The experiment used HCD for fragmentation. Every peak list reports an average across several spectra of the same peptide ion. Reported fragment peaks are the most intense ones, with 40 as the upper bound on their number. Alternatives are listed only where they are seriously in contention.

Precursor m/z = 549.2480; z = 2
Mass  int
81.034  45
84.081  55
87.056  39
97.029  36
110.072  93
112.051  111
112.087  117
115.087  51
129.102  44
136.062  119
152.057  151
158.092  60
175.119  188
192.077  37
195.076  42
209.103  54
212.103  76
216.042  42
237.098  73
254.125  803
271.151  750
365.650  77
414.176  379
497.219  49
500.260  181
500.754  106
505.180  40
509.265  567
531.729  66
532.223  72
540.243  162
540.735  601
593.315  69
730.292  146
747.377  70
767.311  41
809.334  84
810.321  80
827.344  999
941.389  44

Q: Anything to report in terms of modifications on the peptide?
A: Yes, report phosphorylation on Y6.

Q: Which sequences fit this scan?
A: NRPPQY[Phospho]SR
Assignment confidence: 0.98
Other candidates: none in contention

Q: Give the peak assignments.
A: a1 87.056; immonium R-17 112.087; y1-17 158.092; y1 175.119; immonium Y(ph) 216.042; b2-17 254.125; b2 271.151; y5(2+) 365.650; y6(2+) 414.176; parent-98(2+) 500.260; parent-98(2+) iso1 500.754; y3 505.180; parent-18(2+) 540.243; parent-17(2+) 540.735; b5 593.315; y5 730.292; y6-18 809.334; y6-17 810.321; y6 827.344

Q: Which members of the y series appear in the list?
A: y1, y3, y5 and y6.

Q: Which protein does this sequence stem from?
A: Uncharacterized protein YbjC (ybjC, P46119), residues 77 to 84.

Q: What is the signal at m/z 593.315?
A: m/z: 593.315 | Ion: b5 | Description: the first 5 residues (NRPPQ), charge 1+